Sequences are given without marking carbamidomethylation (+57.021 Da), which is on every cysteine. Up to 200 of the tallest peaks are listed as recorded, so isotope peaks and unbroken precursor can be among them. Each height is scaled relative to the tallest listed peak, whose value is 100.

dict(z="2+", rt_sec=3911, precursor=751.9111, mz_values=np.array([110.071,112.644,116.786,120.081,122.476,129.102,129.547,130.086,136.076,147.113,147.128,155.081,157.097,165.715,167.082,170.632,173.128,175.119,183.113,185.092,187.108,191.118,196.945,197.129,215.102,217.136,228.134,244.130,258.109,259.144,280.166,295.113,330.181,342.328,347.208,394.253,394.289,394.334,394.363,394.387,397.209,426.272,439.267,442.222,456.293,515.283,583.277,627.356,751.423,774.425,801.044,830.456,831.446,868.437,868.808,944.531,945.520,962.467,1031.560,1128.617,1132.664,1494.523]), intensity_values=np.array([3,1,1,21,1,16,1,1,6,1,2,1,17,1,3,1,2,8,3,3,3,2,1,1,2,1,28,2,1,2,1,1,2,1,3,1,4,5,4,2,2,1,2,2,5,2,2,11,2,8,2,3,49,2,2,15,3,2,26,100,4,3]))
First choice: GVAFPSLGFGNPALR
Estimated probability: 99%
Formula: C70H107N19O18
Bonds covered: 10 of 14
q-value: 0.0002
Order not fixed by the main ion series: G1-V2, G10-N11, P12-L14
Peak identities: {"1128.617": "y11", "831.446": "y8", "228.134": "b3", "1031.560": "y10", "120.081": "imm(F)", "157.097": "b2", "129.102": "a2", "944.531": "y9", "627.356": "y6", "774.425": "y7", "175.119": "y1", "456.293": "y4", "167.082": "int(PS-H2O)", "185.092": "int(PS)", "439.267": "y4-NH3"}

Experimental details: Taxonomy: Schistosoma mansoni. The sample: material: esophageal fragment; time: adult, 45 days after mouse infection. Digestion of the proteins employed trypsin.